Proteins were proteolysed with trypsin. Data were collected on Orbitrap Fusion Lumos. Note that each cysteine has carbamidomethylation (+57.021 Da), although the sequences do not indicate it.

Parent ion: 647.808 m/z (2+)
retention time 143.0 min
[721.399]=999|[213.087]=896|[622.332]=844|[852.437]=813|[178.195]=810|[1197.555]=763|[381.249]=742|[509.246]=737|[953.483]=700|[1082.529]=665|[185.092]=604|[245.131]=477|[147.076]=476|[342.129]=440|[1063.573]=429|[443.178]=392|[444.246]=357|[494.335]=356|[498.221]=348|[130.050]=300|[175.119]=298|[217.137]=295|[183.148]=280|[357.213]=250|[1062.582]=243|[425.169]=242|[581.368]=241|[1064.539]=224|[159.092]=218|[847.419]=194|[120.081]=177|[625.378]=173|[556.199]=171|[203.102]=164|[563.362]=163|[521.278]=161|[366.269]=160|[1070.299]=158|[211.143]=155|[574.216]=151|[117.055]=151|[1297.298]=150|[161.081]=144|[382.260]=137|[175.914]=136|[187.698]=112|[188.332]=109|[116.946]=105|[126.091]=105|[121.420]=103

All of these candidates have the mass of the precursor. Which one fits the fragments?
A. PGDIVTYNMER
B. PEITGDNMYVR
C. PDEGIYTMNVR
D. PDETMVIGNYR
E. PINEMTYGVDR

PDETMVIGNYR, choice D. The b and y ion matches total 2 for A, 2 for B, 6 for C, 12 for D and 3 for E.

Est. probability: 99%
Peak annotations:
- y1, 175.119
- a2, 185.092
- b2, 213.087
- b3, 342.129
- b4-H2O, 425.169
- b4, 443.178
- y4, 509.246
- b5, 574.216
- y5, 622.332
- y6, 721.399
- y7, 852.437
- y8, 953.483
- y9, 1082.529
- y10, 1197.555